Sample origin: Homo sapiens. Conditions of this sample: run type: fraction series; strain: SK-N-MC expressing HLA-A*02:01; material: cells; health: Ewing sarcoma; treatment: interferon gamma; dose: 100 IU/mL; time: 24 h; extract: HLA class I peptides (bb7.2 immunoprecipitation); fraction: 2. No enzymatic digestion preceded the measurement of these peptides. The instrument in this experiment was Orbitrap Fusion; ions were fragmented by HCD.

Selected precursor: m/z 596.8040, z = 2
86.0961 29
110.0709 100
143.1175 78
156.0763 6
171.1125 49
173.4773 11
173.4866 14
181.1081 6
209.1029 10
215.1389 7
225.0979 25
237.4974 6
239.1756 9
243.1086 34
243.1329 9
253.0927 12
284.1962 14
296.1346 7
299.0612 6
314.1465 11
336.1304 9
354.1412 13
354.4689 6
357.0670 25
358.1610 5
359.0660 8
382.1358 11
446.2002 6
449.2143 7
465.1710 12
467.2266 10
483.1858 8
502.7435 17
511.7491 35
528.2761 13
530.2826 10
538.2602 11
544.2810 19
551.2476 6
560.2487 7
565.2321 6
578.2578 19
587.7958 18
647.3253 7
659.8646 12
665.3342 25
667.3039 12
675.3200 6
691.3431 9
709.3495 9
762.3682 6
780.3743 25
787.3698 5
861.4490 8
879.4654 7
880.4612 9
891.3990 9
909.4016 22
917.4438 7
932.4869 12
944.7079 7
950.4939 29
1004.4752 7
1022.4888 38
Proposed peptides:
* AVLEDHTLAHS (99%)
Error: +4.2 ppm | Matched intensity: 75% | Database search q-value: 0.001 | Order not fixed by the main ion series: A1-V2, T7-L8
Matched peaks:
86.10  imm. L/I
110.07  imm. H
143.12  a2
171.11  b2
181.11  int AH-CO
209.10  int AH
215.14  int TL
225.10  y2-H2O
243.11  y2
243.13  int LE
253.09  int DH
284.20  b3
296.13  y3-H2O
314.15  y3
336.13  int DHT-H2O
354.14  int DHT
358.16  int LED
382.14  int EDH
446.20  y8-H2O++
467.23  int DHTL
483.19  int EDHT
502.74  y9-H2O++
511.75  y9++
528.28  b5
544.28  b10++
587.80  prec-H2O++
647.33  b6-H2O
665.33  b6
780.37  y7
861.45  b8-H2O
879.47  b8
891.40  y8-H2O
909.40  y8
932.49  b9-H2O
950.49  b9
1004.48  y9-H2O
1022.49  y9